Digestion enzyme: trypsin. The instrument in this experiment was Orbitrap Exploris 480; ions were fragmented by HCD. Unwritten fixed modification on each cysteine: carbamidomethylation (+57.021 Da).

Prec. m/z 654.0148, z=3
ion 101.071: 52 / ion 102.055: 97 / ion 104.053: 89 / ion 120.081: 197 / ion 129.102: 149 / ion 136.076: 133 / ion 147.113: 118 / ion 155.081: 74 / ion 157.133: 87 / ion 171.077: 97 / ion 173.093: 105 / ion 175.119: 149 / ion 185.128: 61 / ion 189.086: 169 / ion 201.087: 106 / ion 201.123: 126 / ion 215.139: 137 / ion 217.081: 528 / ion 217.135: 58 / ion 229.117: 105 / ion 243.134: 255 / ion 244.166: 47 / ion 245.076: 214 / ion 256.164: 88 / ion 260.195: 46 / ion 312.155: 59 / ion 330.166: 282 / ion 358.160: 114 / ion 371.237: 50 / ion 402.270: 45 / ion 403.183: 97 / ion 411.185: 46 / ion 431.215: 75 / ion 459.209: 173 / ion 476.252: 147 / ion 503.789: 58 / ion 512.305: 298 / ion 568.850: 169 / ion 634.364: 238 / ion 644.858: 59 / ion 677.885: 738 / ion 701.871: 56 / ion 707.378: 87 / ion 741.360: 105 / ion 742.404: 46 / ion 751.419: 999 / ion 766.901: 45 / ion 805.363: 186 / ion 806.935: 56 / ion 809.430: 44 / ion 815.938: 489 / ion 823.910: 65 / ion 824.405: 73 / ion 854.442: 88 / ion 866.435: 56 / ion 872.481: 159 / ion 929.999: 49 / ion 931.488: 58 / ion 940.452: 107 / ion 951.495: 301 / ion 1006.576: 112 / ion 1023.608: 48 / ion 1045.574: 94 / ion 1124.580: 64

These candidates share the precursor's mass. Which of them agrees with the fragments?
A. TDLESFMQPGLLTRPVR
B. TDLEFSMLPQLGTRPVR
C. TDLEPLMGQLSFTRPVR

B

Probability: 0.99
Fragment assignments: 175.119 is y1, 371.237 is y3, 1023.608 is y9, 512.305 is y9(2+), 568.850 is y10(2+), 634.364 is y11(2+), 677.885 is y12(2+), 751.419 is y13(2+), 815.938 is y14(2+), 872.481 is y15(2+), 929.999 is y16(2+), 217.081 is b2, 330.166 is b3, 459.209 is b4, 1006.576 is y9-NH3, 503.789 is y9-NH3(2+), 742.404 is y13-H2O(2+), 806.935 is y14-H2O(2+), 312.155 is b3-H2O, 189.086 is a2, 431.215 is a4, 201.123 is int. DL-CO, 215.139 is int. LE-CO, 229.117 is int. DL, 243.134 is int. LE, 101.071 is imm. Q, 102.055 is imm. E, 104.053 is imm. M, 120.081 is imm. F
Apparently also in the isolation window: EDLPFTSMLQK, charge 2, m/z 654.83; its peaks: 147.113 is y1, 245.076 is b2, 358.160 is b3, 707.378 is y6, 854.442 is y7, 951.495 is y8